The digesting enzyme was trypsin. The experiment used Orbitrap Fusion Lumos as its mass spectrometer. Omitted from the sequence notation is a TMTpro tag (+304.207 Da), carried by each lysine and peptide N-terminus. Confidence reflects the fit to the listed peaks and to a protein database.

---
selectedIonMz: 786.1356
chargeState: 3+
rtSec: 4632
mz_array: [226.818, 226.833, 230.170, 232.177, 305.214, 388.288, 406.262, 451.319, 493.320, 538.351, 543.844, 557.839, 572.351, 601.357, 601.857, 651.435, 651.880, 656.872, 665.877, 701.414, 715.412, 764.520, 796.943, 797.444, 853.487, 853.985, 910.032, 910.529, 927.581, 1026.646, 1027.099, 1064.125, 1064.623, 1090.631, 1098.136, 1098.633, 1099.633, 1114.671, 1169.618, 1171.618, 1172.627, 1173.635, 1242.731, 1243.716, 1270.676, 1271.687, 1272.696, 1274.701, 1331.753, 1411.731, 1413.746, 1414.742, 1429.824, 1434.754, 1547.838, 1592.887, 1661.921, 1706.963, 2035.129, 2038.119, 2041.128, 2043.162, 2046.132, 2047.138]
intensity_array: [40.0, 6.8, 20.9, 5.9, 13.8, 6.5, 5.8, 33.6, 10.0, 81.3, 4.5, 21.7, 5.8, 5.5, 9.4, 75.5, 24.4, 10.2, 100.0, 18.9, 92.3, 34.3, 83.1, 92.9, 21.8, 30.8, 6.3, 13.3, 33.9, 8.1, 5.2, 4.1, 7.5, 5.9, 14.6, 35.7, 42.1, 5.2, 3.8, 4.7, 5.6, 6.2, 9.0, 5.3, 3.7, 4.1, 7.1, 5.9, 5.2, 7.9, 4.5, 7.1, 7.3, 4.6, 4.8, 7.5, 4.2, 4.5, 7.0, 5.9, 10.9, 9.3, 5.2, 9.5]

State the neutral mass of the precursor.
2355.385 Da, where the mass equals 3 times (m/z − 1.00728).

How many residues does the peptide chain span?
A total of 12 residues.

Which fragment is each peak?
whole tag = 305.214 | b1 = 406.262 | y1 = 451.319 | b3^2 = 493.320 | y2 = 538.351 | b4^2 = 557.839 | b5^2 = 601.357 | y3 = 651.435 | b6-H2O^2 = 656.872 | b6^2 = 665.877 | b7^2 = 715.412 | y4 = 764.520 | b8^2 = 796.943 | b8^2+i = 797.444 | b9^2 = 853.487 | b9^2+i = 853.985 | b10^2 = 910.032 | b10^2+i = 910.529 | y5 = 927.581 | y6 = 1026.646 | b4 = 1114.671 | y8 = 1242.731 | b7 = 1429.824 | b8 = 1592.887

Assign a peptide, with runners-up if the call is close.
* TKFESEVYILSK | 0.99

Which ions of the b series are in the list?
b1, b3, b4, b5, b6, b7, b8, b9 and b10.

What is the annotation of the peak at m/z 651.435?
At m/z 651.435: y3, corresponding to the last 3 residues (LSK), charge 1+.